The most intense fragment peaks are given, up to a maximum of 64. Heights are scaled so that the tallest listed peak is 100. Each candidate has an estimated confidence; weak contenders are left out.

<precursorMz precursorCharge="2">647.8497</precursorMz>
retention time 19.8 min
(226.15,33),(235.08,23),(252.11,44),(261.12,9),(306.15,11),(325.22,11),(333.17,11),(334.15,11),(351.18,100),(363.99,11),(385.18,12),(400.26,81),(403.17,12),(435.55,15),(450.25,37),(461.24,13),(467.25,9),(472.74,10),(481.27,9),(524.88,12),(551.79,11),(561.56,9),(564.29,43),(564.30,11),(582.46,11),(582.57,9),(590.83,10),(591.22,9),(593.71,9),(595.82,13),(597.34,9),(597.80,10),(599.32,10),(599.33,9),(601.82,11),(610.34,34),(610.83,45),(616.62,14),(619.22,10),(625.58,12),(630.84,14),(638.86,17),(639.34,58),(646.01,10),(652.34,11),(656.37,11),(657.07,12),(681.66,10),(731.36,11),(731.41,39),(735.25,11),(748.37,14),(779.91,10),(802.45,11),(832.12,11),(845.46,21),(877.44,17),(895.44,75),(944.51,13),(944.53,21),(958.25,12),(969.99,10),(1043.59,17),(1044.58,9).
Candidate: NHVVNPSFPKVG
Conf.: very high
Matched intensity: 57%
Bonds covered: 8 of 11
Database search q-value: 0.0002
Protein match: Inactive pancreatic lipase-related protein 1 (Pnliprp1, Q5BKQ4)
Location: 422-433
Taxon: Mus musculus
Order not shown by the fragments: P6-S7, P9-V11
What each peak is: {"235.08": "b2-NH3", "252.11": "b2", "333.17": "b3-H2O", "334.15": "b3-NH3", "351.18": "b3", "400.26": "y4", "450.25": "b4", "551.79": "b10-H2O^2", "564.29": "b5", "590.83": "y11^2", "601.82": "b11-NH3^2", "610.34": "b11^2", "639.34": "precursor-NH3^2", "656.37": "internal-PSFPKV", "731.36": "b7-NH3", "731.41": "y7", "748.37": "b7", "845.46": "y8", "877.44": "b8-H2O", "895.44": "b8", "944.51": "y9", "1043.59": "y10"}

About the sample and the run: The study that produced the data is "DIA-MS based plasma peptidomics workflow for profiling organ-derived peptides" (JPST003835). Taxon: Mus musculus. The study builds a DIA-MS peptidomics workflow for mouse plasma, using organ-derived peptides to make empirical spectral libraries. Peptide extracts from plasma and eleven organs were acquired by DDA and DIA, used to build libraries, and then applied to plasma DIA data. Digestion protocol: none (no protease). Recorded on timsTOF HT.